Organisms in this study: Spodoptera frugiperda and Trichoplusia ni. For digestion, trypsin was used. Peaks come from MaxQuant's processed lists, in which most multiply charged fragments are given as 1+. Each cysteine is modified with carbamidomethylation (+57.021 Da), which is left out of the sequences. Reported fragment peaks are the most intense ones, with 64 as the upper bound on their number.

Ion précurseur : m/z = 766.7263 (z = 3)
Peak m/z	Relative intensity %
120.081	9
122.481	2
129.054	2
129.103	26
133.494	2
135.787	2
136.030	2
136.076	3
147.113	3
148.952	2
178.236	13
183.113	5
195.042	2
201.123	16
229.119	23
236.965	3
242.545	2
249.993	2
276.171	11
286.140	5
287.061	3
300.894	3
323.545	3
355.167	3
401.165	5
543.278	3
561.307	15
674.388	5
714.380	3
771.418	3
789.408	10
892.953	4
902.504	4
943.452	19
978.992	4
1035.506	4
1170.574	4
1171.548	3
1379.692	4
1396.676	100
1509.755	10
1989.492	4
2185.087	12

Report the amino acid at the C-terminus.
Lysine, written K.

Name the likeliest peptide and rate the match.
IDLGDFKLPENLNDEYFKK
Certainty: 99%
Other contenders: none close

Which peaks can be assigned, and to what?
120.081 is imm(F) | 129.103 is y1-H2O | 136.076 is imm(Y) | 147.113 is y1 | 201.123 is a2 | 229.119 is b2 | 276.171 is internal FK | 286.140 is internal DLG | 401.165 is internal DLGD | 714.380 is y5 | 789.408 is b7 | 892.953 is y14 2+ | 902.504 is b8 | 943.452 is y7 | 978.992 is y16 2+ | 1170.574 is y9 | 1396.676 is y11 | 1509.755 is y12 | 2185.087 is y18

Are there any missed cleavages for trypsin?
Count: 2. Location: after K7 and K18.

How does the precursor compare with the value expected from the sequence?
The m/z should be 766.7266 in theory, so the error is -0.4 ppm.

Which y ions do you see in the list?
y1, y5, y7, y9, y11, y12, y14, y16 and y18.

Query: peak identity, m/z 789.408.
What appears at m/z 789.408 is b7, namely the first 7 residues (IDLGDFK), charge 1+.